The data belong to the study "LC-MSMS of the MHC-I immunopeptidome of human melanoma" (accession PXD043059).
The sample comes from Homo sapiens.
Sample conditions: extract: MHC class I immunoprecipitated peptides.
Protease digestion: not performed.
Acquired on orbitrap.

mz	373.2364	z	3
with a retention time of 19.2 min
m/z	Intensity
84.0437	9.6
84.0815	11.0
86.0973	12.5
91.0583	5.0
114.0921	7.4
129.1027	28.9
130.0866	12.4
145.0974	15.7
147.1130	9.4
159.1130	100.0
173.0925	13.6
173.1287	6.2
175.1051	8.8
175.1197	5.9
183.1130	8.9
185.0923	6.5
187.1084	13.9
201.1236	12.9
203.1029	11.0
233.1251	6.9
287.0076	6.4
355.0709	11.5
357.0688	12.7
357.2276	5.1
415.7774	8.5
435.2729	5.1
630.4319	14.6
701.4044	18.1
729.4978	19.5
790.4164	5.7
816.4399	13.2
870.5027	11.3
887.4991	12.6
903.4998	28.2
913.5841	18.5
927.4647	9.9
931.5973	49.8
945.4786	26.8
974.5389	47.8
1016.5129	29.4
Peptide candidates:
1) SVTTVNKKLK	very strong
Mass error: +0.6 ppm
Explained intensity: 45%
Cleavages seen: 5 of 9
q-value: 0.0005
Protein's organism: Homo sapiens
Explained peaks:
- a2, 159.1130
- y8, 931.5973
- y1-H2O, 129.1027
- y6, 729.4978
- y8-H2O, 913.5841
- y5, 630.4319
- b2, 187.1084
- L/I immonium, 86.0973
- y1-NH3, 130.0866
- K-NH3 immonium, 84.0815
- y1, 147.1130
- y7(2+), 415.7774